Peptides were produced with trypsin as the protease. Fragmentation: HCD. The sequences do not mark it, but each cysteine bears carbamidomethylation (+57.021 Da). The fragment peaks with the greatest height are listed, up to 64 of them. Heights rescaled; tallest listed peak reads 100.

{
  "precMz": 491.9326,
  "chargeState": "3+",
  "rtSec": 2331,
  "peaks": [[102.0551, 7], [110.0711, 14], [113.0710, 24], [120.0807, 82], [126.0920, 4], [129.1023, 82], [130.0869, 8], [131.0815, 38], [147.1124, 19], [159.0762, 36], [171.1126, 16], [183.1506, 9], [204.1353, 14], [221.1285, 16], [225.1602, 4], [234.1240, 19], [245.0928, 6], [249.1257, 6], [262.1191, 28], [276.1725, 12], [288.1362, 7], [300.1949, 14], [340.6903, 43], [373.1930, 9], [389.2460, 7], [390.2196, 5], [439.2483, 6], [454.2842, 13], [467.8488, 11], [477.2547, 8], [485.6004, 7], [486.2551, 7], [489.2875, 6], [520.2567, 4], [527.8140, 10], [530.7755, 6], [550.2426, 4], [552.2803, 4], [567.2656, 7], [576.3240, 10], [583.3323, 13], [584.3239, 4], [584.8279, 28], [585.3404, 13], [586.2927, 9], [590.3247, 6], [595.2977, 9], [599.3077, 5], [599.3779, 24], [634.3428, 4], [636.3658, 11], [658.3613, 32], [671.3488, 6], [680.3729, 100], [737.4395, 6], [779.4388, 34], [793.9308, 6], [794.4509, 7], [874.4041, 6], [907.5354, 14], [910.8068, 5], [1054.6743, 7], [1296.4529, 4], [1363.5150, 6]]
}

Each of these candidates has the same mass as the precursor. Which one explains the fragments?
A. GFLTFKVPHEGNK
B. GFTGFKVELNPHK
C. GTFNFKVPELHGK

Candidate C.

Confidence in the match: confident, 99%
Peak labels: y6 = 680.3729, y1-H2O = 129.1023, imm F = 120.0807, y6++ = 340.6903, a2 = 131.0815, b2 = 159.0762, y7 = 779.4388, y11++ = 658.3613, y10++ = 584.8279, internal FN = 262.1191, internal FN-CO = 234.1240, y1 = 147.1124, internal TF-CO = 221.1285, imm H = 110.0711, y8 = 907.5354, y2 = 204.1353, y4 = 454.2842, internal FK = 276.1725, y10-NH3++ = 576.3240, y9++ = 527.8140, y1-NH3 = 130.0869, b3-H2O = 288.1362, imm E = 102.0551, b5 = 567.2656, prec-NH3+++ = 486.2551, internal TF = 249.1257, y7++ = 390.2196